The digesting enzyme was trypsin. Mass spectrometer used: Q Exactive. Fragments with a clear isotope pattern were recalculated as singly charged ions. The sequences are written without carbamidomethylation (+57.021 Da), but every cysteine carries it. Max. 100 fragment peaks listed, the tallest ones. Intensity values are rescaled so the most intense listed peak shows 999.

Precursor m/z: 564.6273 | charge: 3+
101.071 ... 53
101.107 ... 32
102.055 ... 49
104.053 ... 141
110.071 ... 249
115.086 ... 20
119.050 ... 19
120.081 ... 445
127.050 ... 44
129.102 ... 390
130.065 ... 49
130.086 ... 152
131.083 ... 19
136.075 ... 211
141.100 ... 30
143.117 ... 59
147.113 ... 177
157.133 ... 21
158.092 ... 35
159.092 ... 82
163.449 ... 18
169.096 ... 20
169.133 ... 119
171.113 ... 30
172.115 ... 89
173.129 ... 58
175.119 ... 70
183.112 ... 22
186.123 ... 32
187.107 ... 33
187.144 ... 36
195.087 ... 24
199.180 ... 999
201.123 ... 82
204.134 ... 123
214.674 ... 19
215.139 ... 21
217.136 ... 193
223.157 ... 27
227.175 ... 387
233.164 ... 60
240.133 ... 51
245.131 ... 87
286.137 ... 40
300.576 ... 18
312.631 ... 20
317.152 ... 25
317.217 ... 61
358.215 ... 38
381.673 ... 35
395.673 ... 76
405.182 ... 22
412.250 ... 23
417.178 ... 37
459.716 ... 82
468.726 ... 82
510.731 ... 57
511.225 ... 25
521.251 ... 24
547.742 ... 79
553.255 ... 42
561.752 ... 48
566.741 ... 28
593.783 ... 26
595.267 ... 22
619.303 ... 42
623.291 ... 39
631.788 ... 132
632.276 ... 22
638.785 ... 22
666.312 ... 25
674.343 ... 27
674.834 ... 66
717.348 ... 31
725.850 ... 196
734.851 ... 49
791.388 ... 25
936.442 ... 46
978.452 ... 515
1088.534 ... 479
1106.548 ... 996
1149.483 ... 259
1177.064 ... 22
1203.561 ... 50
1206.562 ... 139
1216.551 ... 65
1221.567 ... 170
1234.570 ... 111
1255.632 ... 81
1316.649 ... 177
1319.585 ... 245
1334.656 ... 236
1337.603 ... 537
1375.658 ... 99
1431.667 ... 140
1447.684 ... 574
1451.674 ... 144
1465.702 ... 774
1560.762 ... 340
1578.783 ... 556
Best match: ILMLDGLPNLQELGK and a calcium ion in place of two protons (+37.947 Da), position not fixed by the fragments, 90%
Ions assigned:
a2	199.180
y10	1106.548
y13	1465.702
y13-H2O	1447.684
y14	1578.783
y10-H2O	1088.534
y1-H2O	129.102
b2	227.175
y14-H2O	1560.762
y12	1334.656
int(LM-CO)	217.136
y1	147.113
y12-H2O	1316.649
y11	1221.567
y1-NH3	130.086
immonium M	104.053
y2	204.134
b12	1375.658
int(LM)	245.131
y8++	468.726
y8-H2O++	459.716
y3	317.217
int(GL-CO)	143.117
immonium Q	101.071
y11-H2O	1203.561
y8	936.442
int(LDG)	286.137
b3	358.215
int(MLDG)	417.178
y2-NH3	187.107
y2-H2O	186.123
immonium K	101.107
int(GL)	171.113